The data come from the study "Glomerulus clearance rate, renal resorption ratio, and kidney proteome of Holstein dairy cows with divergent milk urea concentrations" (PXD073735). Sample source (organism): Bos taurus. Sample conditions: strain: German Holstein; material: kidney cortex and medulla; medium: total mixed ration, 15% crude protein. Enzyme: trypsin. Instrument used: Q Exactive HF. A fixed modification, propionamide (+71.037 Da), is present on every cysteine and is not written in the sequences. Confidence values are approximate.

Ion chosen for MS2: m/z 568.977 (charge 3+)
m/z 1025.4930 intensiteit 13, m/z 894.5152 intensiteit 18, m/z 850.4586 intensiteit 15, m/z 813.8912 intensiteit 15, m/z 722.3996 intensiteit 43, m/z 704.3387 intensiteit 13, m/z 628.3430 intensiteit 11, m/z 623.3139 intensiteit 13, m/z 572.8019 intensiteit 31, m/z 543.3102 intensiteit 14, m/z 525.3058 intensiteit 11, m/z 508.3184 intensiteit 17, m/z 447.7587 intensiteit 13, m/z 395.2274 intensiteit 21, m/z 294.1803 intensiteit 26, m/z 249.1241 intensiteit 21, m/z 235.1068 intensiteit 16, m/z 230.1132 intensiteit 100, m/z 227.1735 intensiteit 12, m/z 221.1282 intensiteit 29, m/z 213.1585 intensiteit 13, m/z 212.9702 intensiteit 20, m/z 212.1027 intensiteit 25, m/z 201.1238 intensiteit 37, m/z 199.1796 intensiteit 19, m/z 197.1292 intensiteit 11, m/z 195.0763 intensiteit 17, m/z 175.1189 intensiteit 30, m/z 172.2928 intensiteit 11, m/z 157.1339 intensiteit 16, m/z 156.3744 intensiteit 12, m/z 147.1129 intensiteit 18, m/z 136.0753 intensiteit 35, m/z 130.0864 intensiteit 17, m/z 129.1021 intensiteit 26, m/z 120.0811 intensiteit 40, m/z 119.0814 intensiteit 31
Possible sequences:
- TQILSPNTQDVLTFK (secure, 99%)
Chemical formula: C76H125N19O25
Calculated mass: 1703.9094 Da
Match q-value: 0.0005
Protein match: N-acetylgalactosamine kinase (GALK2, A0AAA9SZH8)
Position in protein: 346-360
Protein's organism: Bos taurus
Measured neutral mass: 1703.909 Da
Order not shown by the fragments: T1-Q2, I3-S5, P6-T8, D10-V11
Annotation:
m/z 120.08: imm. F
m/z 129.10: y1-H2O
m/z 130.09: y1-NH3
m/z 147.11: y1
m/z 199.18: internal IL-CO
m/z 201.12: internal LS
m/z 212.10: b2-H2O
m/z 213.16: internal VL
m/z 221.13: internal TF-CO
m/z 227.17: internal IL
m/z 230.11: b2
m/z 249.12: internal TF
m/z 294.18: y2
m/z 395.23: y3
m/z 508.32: y4
m/z 525.31: b5-H2O
m/z 543.31: b5
m/z 572.80: y10-H2O++
m/z 722.40: y6
m/z 850.46: y7